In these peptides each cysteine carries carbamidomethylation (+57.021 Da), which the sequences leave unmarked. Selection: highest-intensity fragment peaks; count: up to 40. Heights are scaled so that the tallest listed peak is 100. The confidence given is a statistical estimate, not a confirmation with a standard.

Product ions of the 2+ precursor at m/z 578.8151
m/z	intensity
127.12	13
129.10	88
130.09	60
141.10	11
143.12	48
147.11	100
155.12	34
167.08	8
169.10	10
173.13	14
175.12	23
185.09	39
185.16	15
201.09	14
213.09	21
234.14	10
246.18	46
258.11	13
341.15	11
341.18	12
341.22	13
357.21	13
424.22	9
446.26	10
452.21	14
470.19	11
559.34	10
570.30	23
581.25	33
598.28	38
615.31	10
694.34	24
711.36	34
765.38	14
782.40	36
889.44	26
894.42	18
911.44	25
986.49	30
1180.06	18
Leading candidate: [Delta:H(2)C(2)]-KGEQELAEVK
Confidence in the match: 0.85
Close rivals: none close
PTMs: an acetaldehyde adduct on the N-terminus
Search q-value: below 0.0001
Residues the ladder does not order: G2-E3, Q4-E5
Assignments: 127.12 a1; 129.10 y1-18; 130.09 y1-17; 147.11 y1; 155.12 b1; 201.09 int. AE; 246.18 y2; 258.11 int. EQ; 341.18 b3; 357.21 y3-18; 446.26 y4; 452.21 b4-17; 559.34 y5; 570.30 p-17^2; 581.25 b5-17; 598.28 b5; 694.34 b6-17; 711.36 b6; 765.38 b7-17; 782.40 b7; 894.42 b8-17; 911.44 b8

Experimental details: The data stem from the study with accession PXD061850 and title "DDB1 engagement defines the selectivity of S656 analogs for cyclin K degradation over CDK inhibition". Sample from Homo sapiens. The study characterises S656, a molecular glue degrader that drives CRL4-dependent degradation of cyclin K, found in a phenotypic screen of primary acute myeloid leukemia specimens. Whole-proteome mass spectrometry compared OCI-AML5 cells treated for 5 hours with 8 µM S656 or DMSO vehicle in biological triplicate. The sample: strain: OCI-AML5; material: cells. The digesting enzyme was trypsin. Recorded with HCD fragmentation (instrument: Q Exactive HF).